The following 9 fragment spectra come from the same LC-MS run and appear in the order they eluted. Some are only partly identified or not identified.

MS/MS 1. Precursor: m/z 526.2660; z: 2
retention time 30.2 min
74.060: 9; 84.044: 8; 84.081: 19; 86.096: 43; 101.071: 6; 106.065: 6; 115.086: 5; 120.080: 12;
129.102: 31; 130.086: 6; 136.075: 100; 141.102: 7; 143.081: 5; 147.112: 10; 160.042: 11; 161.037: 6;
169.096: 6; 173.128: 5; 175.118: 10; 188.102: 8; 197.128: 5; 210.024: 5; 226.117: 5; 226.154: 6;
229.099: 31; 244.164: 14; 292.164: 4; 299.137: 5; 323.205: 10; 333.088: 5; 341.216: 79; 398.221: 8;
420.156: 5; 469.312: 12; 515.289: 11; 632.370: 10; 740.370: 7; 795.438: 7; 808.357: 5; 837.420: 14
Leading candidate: C[Pyro-carbamidomethyl]IYYKPPK
Match probability: 0.75
Observed mass: 1050.517 Da
Peak annotations:
136.08,immonium Y
341.22,y3
86.10,immonium L/I
229.10,a2
129.10,y1-H2O
84.08,immonium K-NH3
244.16,y2
469.31,y4
147.11,y1
632.37,y5
323.21,y3-H2O
398.22,y6++
795.44,y6
226.15,y2-H2O
130.09,y1-NH3
420.16,b3
292.16,YK internal

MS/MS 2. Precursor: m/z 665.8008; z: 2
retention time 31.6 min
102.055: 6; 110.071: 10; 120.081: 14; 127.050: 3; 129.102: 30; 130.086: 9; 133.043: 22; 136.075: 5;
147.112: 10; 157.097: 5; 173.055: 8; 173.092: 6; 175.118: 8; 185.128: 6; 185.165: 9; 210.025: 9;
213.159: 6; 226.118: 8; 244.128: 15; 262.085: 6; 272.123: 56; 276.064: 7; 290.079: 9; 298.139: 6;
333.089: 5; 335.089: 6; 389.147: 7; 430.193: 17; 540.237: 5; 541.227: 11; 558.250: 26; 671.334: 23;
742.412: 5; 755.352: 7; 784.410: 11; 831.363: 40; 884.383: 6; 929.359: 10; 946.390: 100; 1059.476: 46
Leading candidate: GDVLDC[Carbamidomethyl]LQD[Dehydrated]GEK
Match probability: 0.70
Next best: GDVLDC[Carbamidomethyl]LQDGE[Dehydrated]K 0.20
Observed mass: 1329.587 Da
Peak annotations (top candidate):
946.39,y8
272.12,b3
1059.48,y9
831.36,y7
129.10,y1-H2O
558.25,y5
671.33,y6
133.04,immonium C(cam)
430.19,y4
244.13,a3
541.23,y5-NH3
147.11,y1
929.36,y8-NH3
185.17,VL-CO internal
130.09,y1-NH3
173.06,b2
389.15,LDC[Carbamidomethyl] internal
276.06,DC[Carbamidomethyl] internal
102.06,immonium E
884.38,b8-NH3
213.16,VL internal
540.24,y5-H2O

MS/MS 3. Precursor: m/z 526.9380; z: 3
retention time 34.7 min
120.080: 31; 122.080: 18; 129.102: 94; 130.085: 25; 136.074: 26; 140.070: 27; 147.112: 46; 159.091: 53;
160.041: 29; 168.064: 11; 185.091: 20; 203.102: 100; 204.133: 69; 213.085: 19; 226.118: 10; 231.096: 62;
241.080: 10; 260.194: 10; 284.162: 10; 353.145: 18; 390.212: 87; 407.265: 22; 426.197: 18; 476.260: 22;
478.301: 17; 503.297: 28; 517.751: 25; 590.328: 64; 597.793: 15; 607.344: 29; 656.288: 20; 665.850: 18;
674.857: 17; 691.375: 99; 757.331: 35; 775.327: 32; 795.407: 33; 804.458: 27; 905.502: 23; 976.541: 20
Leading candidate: TEEDKATITSLWGK
Match probability: 0.99
PTMs: none
Calculated mass: 1577.7937 Da
Explained intensity: 68%
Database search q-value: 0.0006
Observed mass: 1577.792 Da
Order not shown by the fragments: T1-E2, E3-K5
Peak annotations:
203.10,a2
691.38,y6
129.10,y1-H2O
390.21,y3
204.13,y2
590.33,y5
231.10,b2
159.09,immonium W
147.11,y1
757.33,b7-H2O
503.30,y4
804.46,y7
130.09,y1-NH3
905.50,y8
976.54,y9
656.29,b6-H2O
213.09,b2-H2O
665.85,y12-H2O++
674.86,y12++

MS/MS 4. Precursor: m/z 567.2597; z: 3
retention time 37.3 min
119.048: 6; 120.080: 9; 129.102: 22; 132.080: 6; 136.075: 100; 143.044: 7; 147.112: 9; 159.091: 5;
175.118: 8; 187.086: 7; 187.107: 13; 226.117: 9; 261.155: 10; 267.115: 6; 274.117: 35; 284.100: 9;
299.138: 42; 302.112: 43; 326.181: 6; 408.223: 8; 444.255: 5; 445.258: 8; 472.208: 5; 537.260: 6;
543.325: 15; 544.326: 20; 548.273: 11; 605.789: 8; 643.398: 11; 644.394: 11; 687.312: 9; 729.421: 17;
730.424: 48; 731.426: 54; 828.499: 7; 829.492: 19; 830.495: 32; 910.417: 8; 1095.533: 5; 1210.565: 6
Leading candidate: YYYDGKD[Dehydrated]YIEFNK
Match probability: 0.85
PTMs: dehydration on D7
Calculated mass: 1698.7566 Da
Explained intensity: 38%
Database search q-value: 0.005
Observed mass: 1698.757 Da
Order not shown by the fragments: G5-K6, D7-I9
Peak annotations:
136.08,immonium Y
299.14,a2
129.10,y1-H2O
548.27,y9++
261.16,y2
147.11,y1
687.31,y11++
120.08,immonium F
408.22,y3
910.42,y7
605.79,y10++
537.26,y4
1210.57,y10
1095.53,y9

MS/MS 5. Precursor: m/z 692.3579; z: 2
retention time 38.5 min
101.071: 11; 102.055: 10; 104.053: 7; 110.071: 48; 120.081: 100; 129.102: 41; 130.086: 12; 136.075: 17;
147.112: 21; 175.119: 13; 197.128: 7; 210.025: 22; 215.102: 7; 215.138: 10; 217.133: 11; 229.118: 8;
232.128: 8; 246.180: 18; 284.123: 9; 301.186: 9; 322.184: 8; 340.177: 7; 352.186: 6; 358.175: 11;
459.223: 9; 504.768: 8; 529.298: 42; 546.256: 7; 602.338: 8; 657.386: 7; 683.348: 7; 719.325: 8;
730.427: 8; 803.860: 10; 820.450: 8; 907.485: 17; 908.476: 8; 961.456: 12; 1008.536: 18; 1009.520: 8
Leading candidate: TLFDEVQFKEK
Match probability: 0.20
Next best: [Formyl]-LSFTRQSFVDR 0.15
Observed mass: 1382.701 Da
Peak annotations (top candidate):
120.08,immonium F
129.10,y1-H2O
147.11,y1
907.49,y7
130.09,y1-NH3
101.07,immonium Q
102.06,immonium E
215.14,b2
459.22,b4-H2O
683.35,p-H2O++
197.13,b2-H2O

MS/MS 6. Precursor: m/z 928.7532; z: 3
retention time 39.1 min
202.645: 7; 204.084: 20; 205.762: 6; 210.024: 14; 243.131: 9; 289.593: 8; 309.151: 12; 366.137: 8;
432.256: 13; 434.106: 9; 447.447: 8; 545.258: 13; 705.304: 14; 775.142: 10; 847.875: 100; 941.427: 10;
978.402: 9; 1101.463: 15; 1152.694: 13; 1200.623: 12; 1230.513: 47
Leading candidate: ALDPAGNESAYPPNGVEC[Carbamidomethyl]YSC[Carbamidomethyl]VGLSR at M+1
Match probability: 0.60
Observed mass: 2783.238 Da (M+1 peak)
Peak annotations:
847.88,y15++
1230.51,y10
1101.46,y9
432.26,y4

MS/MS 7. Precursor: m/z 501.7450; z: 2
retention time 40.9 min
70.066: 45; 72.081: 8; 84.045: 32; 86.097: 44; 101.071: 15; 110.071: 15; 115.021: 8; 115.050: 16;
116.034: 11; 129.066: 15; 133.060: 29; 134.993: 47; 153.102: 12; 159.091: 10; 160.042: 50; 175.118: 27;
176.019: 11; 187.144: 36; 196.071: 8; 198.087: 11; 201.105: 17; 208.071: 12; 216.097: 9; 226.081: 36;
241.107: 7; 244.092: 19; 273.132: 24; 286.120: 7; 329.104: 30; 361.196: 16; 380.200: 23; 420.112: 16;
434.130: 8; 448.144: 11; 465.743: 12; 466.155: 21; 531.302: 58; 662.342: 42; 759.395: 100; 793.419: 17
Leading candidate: [Formyl]-SQPMGLWR
Match probability: 0.85
PTMs: formylation on the N-terminus
Calculated mass: 1001.4753 Da
Explained intensity: 53%
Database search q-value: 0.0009
Observed mass: 1001.475 Da
Order not shown by the fragments: G5-L6
Peak annotations:
759.40,y6
531.30,y4
70.07,immonium P
86.10,immonium L/I
662.34,y5
226.08,b2-H2O
84.05,immonium Q-NH3
175.12,y1
380.20,y6++
244.09,b2
361.20,y2
101.07,immonium Q
116.03,b1
159.09,immonium W
216.10,a2
286.12,PMG internal

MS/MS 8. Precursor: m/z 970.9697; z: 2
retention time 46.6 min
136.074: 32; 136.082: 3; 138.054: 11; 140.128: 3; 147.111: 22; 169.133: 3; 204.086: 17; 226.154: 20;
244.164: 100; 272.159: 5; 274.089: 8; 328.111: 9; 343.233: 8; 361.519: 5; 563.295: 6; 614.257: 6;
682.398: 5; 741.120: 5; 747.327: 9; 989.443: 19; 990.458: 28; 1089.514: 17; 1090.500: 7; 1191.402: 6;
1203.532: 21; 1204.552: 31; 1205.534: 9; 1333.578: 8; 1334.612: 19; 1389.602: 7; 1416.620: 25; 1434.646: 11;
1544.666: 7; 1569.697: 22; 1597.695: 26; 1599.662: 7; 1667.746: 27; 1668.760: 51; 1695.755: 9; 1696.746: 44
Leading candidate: no confident match
Observed mass: 1939.925 Da

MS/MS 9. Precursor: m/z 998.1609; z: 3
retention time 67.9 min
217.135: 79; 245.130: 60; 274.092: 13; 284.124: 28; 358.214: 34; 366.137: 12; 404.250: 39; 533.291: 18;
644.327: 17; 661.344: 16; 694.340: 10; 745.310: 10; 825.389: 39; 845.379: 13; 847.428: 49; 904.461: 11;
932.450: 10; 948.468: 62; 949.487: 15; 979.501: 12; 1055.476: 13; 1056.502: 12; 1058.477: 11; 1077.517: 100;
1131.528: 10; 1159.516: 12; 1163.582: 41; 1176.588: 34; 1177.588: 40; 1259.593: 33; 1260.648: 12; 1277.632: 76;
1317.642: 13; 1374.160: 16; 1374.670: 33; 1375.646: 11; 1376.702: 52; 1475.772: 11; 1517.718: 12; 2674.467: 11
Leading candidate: MLLADQGQSWKEEVVTVETWQEGSLK at M+1
Match probability: 0.75
Next best: MLLADQ[Deamidated]GQSWKEEVVTVETWQEGSLK 0.05; MLLADQGQ[Deamidated]SWKEEVVTVETWQEGSLK 0.05
Observed mass: 2991.461 Da (M+1 peak)
Peak annotations (top candidate):
1077.52,y9
217.14,a2
1277.63,y11
948.47,y8
245.13,b2
1376.70,y12
847.43,y7
1177.59,y10 M+1
404.25,y4
1176.59,y10
358.21,b3
1374.67,y24++ M+1
533.29,y5
644.33,y6-NH3
1374.16,y24++
661.34,y6
1317.64,y23++
1475.77,y13
694.34,b12++

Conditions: Source species: Homo sapiens. Conditions of this sample: material: urine; time: within 72 hours of birth; extract: MStern Blotting tryptic digest. Protein digestion was performed with trypsin. Fragmentation was carried out by HCD, with Q Exactive as the instrument.